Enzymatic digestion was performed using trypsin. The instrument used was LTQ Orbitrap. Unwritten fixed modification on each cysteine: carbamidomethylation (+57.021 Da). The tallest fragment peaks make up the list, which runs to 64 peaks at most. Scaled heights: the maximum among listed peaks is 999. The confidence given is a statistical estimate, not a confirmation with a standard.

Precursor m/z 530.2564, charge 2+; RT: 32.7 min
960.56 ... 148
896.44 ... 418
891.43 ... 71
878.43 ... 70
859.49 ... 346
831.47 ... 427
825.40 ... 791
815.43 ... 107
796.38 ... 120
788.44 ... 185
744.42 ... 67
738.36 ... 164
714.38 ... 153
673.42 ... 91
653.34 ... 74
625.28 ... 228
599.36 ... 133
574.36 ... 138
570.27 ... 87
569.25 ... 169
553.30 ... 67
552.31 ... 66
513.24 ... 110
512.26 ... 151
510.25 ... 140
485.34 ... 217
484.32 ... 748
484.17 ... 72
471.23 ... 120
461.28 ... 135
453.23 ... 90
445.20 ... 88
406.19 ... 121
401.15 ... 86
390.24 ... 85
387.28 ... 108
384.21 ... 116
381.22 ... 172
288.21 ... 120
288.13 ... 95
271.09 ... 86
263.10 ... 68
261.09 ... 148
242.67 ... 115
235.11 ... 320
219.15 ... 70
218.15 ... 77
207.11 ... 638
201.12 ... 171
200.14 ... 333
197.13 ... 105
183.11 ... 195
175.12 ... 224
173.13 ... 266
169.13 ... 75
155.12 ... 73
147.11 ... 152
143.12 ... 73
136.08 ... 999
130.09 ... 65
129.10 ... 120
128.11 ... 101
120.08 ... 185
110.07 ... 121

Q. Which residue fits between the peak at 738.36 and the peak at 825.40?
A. The residue mass of serine (S) is 87.03, which matches the gap of 87.04.

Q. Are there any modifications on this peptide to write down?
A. Negative.

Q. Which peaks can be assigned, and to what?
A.
y1 +K: 147.11
y2 +A: 218.15
y3 +Y: 381.22
y4 +E: 510.25
y5 +D: 625.28
y6 +L: 738.36
y7 +S: 825.40
y8 +A: 896.44
b2 +YA: 235.11
y1-H2O: 129.10
y1-NH3: 130.09
y2-H2O: 200.14
y2-NH3: 201.12
y8-H2O: 878.43
a2: 207.11
internal SLDE: 445.20
immonium Y: 136.08

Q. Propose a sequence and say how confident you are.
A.
  YASLDEYAK (prob. 0.99)

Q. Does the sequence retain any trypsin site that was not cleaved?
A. Missed cleavages: none.

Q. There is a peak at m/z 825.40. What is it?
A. The peak at m/z 825.40 comes from y7, that is, the last 7 residues (SLDEYAK), charge 1+.